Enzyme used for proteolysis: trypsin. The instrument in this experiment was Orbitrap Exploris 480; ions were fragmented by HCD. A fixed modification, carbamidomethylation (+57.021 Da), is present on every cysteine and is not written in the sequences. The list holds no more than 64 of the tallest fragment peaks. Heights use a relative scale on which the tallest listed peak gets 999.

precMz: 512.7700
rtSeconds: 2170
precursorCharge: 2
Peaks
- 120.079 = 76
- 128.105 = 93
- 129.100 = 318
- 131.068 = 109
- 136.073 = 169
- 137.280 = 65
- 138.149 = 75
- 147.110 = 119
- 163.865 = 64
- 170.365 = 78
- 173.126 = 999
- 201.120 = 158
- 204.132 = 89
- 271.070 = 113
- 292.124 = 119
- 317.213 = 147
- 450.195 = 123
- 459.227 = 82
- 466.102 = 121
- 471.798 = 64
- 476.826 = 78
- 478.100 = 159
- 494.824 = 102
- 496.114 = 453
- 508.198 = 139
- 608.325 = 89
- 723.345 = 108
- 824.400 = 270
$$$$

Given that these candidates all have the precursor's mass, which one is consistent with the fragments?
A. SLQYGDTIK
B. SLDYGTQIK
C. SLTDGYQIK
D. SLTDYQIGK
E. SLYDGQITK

Best fit: D

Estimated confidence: firm, 99%
What each peak is: 147.110 is y1, 204.132 is y2, 317.213 is y3, 608.325 is y5, 723.345 is y6, 824.400 is y7, 201.120 is b2, 129.100 is y1-H2O, 173.126 is a2, 292.124 is int YQ, 508.198 is int TDYQ, 136.073 is imm Y